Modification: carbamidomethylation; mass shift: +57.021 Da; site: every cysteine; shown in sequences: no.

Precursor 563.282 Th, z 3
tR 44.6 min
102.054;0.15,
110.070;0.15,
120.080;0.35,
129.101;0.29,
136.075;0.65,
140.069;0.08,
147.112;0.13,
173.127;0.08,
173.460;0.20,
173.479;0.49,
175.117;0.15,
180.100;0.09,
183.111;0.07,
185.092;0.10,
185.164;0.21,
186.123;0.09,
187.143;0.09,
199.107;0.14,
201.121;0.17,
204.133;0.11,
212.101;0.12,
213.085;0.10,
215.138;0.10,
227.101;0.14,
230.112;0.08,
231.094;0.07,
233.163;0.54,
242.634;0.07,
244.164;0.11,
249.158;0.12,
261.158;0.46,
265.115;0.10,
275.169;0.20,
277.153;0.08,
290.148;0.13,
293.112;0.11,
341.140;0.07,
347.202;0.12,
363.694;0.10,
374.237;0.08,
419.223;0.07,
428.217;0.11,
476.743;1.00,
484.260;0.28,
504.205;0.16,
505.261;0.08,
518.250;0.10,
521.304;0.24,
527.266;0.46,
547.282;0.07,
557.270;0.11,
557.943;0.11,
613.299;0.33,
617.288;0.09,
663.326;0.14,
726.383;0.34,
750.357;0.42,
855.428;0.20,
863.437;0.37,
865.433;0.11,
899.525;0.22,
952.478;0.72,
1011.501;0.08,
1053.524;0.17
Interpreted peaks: 175.12 (y1), 347.20 (y3), 484.26 (y4), 242.63 (y4 2+), 613.30 (y5), 726.38 (y6), 363.69 (y6 2+), 855.43 (y7), 428.22 (y7 2+), 952.48 (y8), 476.74 (y8 2+), 1053.52 (y9), 527.27 (y9 2+), 230.11 (b2), 212.10 (b2-H2O), 213.09 (b2-NH3), 341.14 (b3-H2O), 504.21 (b4-H2O), 617.29 (b5-H2O), 557.27 (precursor-H2O 3+), 187.14 (int. IT-CO), 199.11 (int. TP), 215.14 (int. IT), 227.10 (int. PE), 231.09 (int. TE), 249.16 (int. YI-CO), 265.12 (int. EY-CO), 277.15 (int. YI), 293.11 (int. EY), 102.05 (imm. E), 110.07 (imm. H), 136.08 (imm. Y)
Candidate sequences:
#1 QTEYITPEIEHTAR [confident]
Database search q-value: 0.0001; Precursor neutral mass: 1686.824 Da; Order not fixed by the main ion series: Q1-T2, E3-I5, T12-A13
Likely interfering peptide: LFISTGSSSPK (2+, m/z 562.30): 147.11 (y1), 244.16 (y2), 261.16 (b2), 505.26 (y5), 663.33 (y7), 750.36 (y8), 863.44 (y9)

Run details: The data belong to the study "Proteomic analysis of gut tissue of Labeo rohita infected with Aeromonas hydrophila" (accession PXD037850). The sample was sourced from Labeo rohita. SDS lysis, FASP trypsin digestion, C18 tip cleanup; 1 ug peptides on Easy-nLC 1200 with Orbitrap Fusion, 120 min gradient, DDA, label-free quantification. Recorded for this sample: material: intestine tissue; treatment: vehicle (PBS injection); time: 48 hours post infection. Protease used: trypsin. Data were collected with HCD fragmentation on Orbitrap Fusion.